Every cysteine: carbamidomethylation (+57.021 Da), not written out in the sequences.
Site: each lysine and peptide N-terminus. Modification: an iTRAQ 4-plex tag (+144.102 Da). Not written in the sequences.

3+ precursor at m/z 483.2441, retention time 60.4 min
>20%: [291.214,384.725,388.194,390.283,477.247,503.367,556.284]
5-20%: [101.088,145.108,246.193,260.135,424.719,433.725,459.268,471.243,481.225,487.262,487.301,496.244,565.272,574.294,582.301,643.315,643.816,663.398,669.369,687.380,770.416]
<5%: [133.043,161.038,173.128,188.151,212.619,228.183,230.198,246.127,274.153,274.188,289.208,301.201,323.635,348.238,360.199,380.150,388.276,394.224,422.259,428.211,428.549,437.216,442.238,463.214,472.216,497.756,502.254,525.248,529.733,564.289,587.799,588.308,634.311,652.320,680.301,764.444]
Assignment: unidentified

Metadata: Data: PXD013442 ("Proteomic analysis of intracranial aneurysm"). Source organism: Homo sapiens. Experimental condition: material: brain vessel tissue; groups in itraq mix: control and three intracranial aneurysm subgroups (pooled). The enzyme used for digestion was trypsin. Spectra were recorded on LTQ Orbitrap using HCD fragmentation.